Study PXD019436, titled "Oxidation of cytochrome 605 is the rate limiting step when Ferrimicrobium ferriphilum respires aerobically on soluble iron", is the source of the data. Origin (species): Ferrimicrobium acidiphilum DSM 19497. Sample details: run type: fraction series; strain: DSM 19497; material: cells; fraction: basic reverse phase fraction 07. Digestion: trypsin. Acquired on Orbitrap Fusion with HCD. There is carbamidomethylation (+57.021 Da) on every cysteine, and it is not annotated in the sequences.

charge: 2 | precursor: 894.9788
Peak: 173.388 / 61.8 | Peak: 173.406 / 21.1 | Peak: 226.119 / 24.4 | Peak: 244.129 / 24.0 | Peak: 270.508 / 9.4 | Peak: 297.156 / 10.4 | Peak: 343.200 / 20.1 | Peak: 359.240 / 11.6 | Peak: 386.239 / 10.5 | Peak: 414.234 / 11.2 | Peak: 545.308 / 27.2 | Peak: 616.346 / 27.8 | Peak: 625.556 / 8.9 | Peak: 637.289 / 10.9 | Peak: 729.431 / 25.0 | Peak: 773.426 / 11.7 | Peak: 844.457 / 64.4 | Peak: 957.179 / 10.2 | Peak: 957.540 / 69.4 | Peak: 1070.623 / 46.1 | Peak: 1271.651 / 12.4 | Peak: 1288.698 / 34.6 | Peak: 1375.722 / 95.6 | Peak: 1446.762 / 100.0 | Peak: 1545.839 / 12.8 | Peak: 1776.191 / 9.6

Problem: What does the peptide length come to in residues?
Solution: It has 17 residues.

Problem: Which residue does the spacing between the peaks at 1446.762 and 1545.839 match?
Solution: Gap 99.077: valine (V), residue mass 99.068.

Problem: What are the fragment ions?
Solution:
| m/z | ion |
|---|---|
| 359.240 | y3 |
| 545.308 | y5 |
| 616.346 | y6 |
| 729.431 | y7 |
| 844.457 | y8 |
| 957.540 | y9 |
| 1070.623 | y10 |
| 1288.698 | y11 |
| 1375.722 | y12 |
| 1446.762 | y13 |
| 1545.839 | y14 |
| 773.426 | y14 2+ |
| 244.129 | b3 |
| 343.200 | b4 |
| 414.234 | b5 |
| 1271.651 | y11-NH3 |
| 226.119 | b3-H2O |
| 386.239 | a5 |

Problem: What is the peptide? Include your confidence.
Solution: GSVVASW(diox)LLDLAADALR, 0.90